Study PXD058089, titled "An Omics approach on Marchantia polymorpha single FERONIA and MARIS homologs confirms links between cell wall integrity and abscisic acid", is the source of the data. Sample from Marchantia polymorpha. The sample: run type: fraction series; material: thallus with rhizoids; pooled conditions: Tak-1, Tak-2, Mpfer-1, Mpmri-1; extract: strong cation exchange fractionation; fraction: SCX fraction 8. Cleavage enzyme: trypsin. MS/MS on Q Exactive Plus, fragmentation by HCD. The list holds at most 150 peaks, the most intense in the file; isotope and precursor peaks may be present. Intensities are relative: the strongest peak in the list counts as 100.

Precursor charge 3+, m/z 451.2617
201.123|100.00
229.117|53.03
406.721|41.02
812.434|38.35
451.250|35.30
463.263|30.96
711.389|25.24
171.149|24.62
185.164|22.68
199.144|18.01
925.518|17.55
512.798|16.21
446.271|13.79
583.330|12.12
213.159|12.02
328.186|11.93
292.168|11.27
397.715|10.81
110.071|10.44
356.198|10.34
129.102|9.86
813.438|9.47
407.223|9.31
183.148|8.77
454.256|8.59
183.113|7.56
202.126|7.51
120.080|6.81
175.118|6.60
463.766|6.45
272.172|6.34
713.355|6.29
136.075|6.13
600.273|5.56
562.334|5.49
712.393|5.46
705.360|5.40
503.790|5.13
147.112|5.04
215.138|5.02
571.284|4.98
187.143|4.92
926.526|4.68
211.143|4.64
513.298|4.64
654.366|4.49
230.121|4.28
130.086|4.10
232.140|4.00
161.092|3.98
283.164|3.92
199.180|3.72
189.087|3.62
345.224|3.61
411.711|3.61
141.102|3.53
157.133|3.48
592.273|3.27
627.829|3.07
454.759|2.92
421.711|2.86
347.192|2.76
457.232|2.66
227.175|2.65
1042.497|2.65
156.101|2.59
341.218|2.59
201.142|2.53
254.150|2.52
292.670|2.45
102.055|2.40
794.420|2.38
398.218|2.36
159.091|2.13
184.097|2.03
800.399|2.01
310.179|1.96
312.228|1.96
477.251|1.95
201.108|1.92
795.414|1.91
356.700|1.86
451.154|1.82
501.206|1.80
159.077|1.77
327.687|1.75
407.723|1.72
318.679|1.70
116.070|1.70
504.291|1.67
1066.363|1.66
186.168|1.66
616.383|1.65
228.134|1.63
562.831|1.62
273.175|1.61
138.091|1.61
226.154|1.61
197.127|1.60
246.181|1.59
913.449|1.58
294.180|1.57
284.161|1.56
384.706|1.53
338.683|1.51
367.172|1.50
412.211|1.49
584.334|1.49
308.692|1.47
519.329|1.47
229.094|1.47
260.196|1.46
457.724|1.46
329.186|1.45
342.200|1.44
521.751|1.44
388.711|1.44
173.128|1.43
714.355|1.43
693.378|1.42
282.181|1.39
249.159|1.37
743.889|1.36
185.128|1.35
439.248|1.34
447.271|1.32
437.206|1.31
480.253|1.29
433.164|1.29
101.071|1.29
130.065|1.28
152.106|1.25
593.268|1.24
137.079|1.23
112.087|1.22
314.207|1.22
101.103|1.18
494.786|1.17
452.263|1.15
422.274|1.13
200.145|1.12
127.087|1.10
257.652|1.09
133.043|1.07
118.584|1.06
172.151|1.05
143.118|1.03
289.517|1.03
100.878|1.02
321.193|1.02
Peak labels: 175.118 -> y1 +R | 232.140 -> y2 +G | 345.224 -> y3 +I | 446.271 -> y4 +T | 583.330 -> y5 +H | 292.168 -> y5^2 | 654.366 -> y6 +A | 327.687 -> y6^2 | 711.389 -> y7 +G | 356.198 -> y7^2 | 812.434 -> y8 +T | 406.721 -> y8^2 | 925.518 -> y9 +L | 463.263 -> y9^2 | 512.798 -> y10^2 +V | 342.200 -> y10^3 | 562.334 -> y11^2 +V | 229.117 -> b2 +DL | 328.186 -> b3 +V | 283.164 -> y5-H2O^2 | 318.679 -> y6-H2O^2 | 693.378 -> y7-H2O | 347.192 -> y7-H2O^2 | 794.420 -> y8-H2O | 397.715 -> y8-H2O^2 | 454.256 -> y9-H2O^2 | 503.790 -> y10-H2O^2 | 310.179 -> b3-H2O | 201.123 -> a2 | 159.077 -> int TG | 171.149 -> int VV-CO | 185.164 -> int LV-CO | 187.143 -> int LT-CO | 197.127 -> int LT-H2O | 199.144 -> int VV | 213.159 -> int LV | 215.138 -> int LT | 312.228 -> int LVV | 314.207 -> int VLT | 367.172 -> int TGAH | 110.071 -> imm. H | 112.087 -> imm. R-NH3 | 172.151 -> int VV-CO M+1 | 186.168 -> int LV-CO M+1 | 200.145 -> int VV M+1 | 202.126 -> a2 M+1 | 230.121 -> b2 M+1 | 292.670 -> y5^2 M+1 | 329.186 -> b3 M+1 | 356.700 -> y7^2 M+1 | 398.218 -> y8-H2O^2 M+1 | 407.223 -> y8^2 M+1 | 407.723 -> y8^2 M+2 | 447.271 -> y4 M+1 | 454.759 -> y9-H2O^2 M+1 | 463.766 -> y9^2 M+1 | 504.291 -> y10-H2O^2 M+1 | 513.298 -> y10^2 M+1 | 562.831 -> y11^2 M+1 | 584.334 -> y5 M+1 | 712.393 -> y7 M+1 | 813.438 -> y8 M+1 | 926.526 -> y9 M+1
Peptide: DLVVLTGAHTIGR, 99%
Modified residues: none
Elemental formula: C59H102N18O18
Calculated mass: 1350.7619 Da
Precursor mass error: +1.0 ppm
Intensity explained: 72%
Source protein: Peroxidase (MARPO_0008s0232, A0A2R6XN79)
Protein positions: 187-199
Protein's organism: Marchantia polymorpha